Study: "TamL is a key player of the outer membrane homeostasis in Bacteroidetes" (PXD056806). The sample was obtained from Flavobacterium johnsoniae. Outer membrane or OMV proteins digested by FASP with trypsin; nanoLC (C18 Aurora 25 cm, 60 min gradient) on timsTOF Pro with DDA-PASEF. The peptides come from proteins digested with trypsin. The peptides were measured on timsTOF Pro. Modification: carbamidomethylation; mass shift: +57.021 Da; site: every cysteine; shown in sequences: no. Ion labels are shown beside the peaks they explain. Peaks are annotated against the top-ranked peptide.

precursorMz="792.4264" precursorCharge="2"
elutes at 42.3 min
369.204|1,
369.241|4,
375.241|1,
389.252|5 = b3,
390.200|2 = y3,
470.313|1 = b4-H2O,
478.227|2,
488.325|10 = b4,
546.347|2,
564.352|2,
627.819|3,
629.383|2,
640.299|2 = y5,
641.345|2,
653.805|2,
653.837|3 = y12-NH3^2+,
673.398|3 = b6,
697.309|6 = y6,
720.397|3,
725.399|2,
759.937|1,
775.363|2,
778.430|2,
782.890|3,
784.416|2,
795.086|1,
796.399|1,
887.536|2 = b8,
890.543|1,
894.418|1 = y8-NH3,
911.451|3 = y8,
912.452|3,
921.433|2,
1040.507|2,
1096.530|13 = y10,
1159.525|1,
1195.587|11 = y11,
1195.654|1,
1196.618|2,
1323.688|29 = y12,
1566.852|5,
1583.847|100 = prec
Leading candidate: FIKVGQTLGYSNEK
Match probability: 99%
PTMs: none; Formula: C72H114N18O22; Monoisotopic mass: 1582.8355 Da; Mass error: +1.7 ppm; Cleavages seen: 7 of 13; Protein's organism: Flavobacterium johnsoniae; Neutral mass: 1582.838 Da